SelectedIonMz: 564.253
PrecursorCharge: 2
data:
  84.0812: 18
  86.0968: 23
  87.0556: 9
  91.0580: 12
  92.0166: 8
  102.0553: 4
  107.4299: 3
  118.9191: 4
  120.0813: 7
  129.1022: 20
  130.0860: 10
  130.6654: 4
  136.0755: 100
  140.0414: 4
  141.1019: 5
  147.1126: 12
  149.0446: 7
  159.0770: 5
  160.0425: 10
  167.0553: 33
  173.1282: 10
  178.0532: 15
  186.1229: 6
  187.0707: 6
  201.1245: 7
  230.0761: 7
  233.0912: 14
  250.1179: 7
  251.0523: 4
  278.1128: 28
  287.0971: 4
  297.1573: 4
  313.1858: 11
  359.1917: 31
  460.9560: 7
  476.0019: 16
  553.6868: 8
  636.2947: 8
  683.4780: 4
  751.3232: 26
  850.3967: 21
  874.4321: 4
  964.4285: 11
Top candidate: YNVDNYPS[Formyl]K (0.85)
Modified residues: formylation on S8
Explained intensity: 55%
Cleavages seen: 6 of 8
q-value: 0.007
Measured neutral mass: 1126.491 Da
Stretches of unproven order: N5-Y6, P7-S8
Peak annotations:
136.08	Y immonium
359.19	y3
278.11	b2
751.32	y6
850.40	y7
129.10	y1-H2O
84.08	K-NH3 immonium
147.11	y1
964.43	y8
130.09	y1-NH3
87.06	N immonium
636.29	y5
250.12	a2
230.08	int. DN

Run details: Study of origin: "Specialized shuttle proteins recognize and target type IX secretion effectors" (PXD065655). The sample is from Flavobacterium johnsoniae. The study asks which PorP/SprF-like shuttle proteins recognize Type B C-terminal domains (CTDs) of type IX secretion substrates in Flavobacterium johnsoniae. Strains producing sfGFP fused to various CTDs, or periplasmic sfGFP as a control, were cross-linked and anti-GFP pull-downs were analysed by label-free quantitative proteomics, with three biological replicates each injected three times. Cells cross-linked with DSSO, lysed in DDM, anti-GFP agarose pull-down, short SDS-PAGE stacking, in-gel trypsin digest; nanoLC C18 50 cm, Q Exactive Plus, data-dependent top-10 HCD, label-free quantification. Sample conditions: strain: CJ1827 (streptomycin-resistant derivative of ATCC 17061); material: cell lysate; medium: Casitone Yeast Extract (CYE); extract: anti-GFP co-immunoprecipitation after DSSO cross-linking. Digestion enzyme: trypsin. MS instrument: Q Exactive Plus. The software merged each recognised isotope cluster into one peak at charge 1.